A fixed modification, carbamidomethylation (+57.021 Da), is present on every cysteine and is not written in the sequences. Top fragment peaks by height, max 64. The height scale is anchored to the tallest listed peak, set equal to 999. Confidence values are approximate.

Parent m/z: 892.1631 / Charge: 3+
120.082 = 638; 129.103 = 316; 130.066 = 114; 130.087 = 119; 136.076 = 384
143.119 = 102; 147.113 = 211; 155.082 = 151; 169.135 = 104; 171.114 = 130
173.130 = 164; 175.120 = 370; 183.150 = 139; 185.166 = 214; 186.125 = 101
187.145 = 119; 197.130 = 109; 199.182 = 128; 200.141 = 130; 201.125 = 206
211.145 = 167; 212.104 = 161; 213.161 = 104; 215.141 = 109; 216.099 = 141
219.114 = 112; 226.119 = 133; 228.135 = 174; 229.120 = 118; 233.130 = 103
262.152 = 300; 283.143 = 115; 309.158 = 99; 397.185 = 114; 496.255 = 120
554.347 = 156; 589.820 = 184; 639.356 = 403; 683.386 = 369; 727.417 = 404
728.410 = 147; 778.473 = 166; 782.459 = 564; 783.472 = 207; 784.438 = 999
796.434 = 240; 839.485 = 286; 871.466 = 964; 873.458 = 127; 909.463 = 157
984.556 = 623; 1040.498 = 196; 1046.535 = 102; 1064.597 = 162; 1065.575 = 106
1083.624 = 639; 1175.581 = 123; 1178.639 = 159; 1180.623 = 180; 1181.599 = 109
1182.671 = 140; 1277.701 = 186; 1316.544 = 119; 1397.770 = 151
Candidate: RGNILEVGPQNVSQVVLSGPVLNER
Certainty: confident
Elemental formula: C115H196N36O37
Intensity explained: 62%
Bonds covered: 14 of 24
Precursor neutral mass: 2673.467 Da
Order not fixed by the main ion series: R1-L5, P9-Q10, S13-Q14, P20-E24
Marked peaks:
  784.438 y7+
  871.466 y8+
  1083.624 y10+
  984.556 y9+
  782.459 b7+
  727.417 y6+
  639.356 b12++
  175.120 y1+
  683.386 b6+
  839.485 b8+
  796.434 b15++
  185.166 int VL-CO
  201.125 int LS
  1277.701 b12+
  589.820 b11++
  228.135 int NI
  173.130 int LS-CO
  1064.597 b10+
  1178.639 b11+
  554.347 b5+
  1397.770 y13+
  155.082 int GP
  216.099 int SQ
  1182.671 y11+
  226.119 int PQ
  200.141 int NI-CO
  229.120 int EV
  283.143 int GPQ
  397.185 int GPQN
  197.130 int PV
  213.161 int VL
  169.135 int PV-CO

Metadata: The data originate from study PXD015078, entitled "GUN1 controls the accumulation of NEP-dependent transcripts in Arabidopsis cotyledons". The sample was obtained from Arabidopsis thaliana. The sample: strain: Col-0; genotype: wild type; material: seedlings (cotyledons); treatment: lincomycin; time: 6 days after sowing; extract: soluble protein fraction. Enzymatic digestion was performed using trypsin. The data come from Q Exactive.